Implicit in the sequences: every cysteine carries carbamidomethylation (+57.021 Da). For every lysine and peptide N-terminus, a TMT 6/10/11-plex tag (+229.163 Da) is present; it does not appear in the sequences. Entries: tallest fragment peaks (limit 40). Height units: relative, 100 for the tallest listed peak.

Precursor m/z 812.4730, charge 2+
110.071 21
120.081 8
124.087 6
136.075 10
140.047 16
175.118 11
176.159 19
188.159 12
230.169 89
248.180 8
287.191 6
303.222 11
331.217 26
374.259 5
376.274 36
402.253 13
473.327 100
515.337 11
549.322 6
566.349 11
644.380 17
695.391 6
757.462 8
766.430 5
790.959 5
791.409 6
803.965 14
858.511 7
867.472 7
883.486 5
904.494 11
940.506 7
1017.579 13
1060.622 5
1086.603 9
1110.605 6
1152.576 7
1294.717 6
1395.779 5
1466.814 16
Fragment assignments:
y(1): 376.274
y(2): 566.349
y(3): 695.391
y(4): 766.430
y(5): 867.472
b(1): 331.217
b(2): 402.253
b(3): 515.337
b(4): 644.380
b(5): 757.462
b(6): 858.511
y(2)-NH3: 549.322
a(1): 303.222
a(2): 374.259
whole tag: 230.169
Peptide candidates: {"TALELTAEW[+3.9949]K": "strong"}
PTMs: oxidation to kynurenine on W9; Molecular formula: C68[13C]8H124N14[15N]2O22; Monoisotopic mass: 1622.9285 Da; Error: +1.8 ppm; Backbone bonds with an ion: 9 of 9; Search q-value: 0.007; Protein match: DNA-directed RNA polymerase subunit (NEMVEDRAFT_v1g229643, A7S8F9); Location: 199-208; Order not fixed by the main ion series: none

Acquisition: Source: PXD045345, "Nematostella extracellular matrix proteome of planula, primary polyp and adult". The biological material was derived from Nematostella vectensis. Sample details: material: decellularized mesoglea (extracellular matrix). The protease used was trypsin. Spectra from Q Exactive.